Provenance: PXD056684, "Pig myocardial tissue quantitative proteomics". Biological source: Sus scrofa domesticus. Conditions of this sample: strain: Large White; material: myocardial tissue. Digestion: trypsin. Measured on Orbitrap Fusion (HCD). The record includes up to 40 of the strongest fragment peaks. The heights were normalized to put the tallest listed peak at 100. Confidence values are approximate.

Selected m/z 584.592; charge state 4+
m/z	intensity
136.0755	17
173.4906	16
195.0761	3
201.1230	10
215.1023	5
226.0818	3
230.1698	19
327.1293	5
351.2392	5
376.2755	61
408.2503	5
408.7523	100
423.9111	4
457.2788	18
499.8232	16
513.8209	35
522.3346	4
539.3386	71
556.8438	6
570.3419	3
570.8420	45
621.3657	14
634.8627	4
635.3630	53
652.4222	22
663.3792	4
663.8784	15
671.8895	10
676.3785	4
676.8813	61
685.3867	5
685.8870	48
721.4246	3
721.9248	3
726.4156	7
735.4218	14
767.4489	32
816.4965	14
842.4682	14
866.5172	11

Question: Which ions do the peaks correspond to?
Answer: 136.0755 -> imm. Y; 201.1230 -> internal TV; 215.1023 -> internal VD; 230.1698 -> cleaved tag; 351.2392 -> b2++; 376.2755 -> y1+; 408.7523 -> b3++; 457.2788 -> b4++; 513.8209 -> b5++; 539.3386 -> y2+; 570.3419 -> internal K[TMT6plex]DP; 570.8420 -> b6++; 635.3630 -> b7++; 652.4222 -> y3+; 676.8813 -> b8-H2O++; 685.8870 -> b8++; 726.4156 -> b9-H2O++; 735.4218 -> b9++; 767.4489 -> y4+; 816.4965 -> b3+; 842.4682 -> b11++; 866.5172 -> y5+

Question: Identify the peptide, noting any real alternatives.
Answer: [TMT6plex]-NK[TMT6plex]DPLNETVVDLYK[TMT6plex]
Confidence in the match: 99%

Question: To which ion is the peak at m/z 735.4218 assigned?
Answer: The ion at m/z 735.4218 is b9++, corresponding to the first 9 residues (NKDPLNETV), charge 2+.

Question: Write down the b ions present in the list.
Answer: b2, b3, b4, b5, b6, b7, b8, b9 and b11.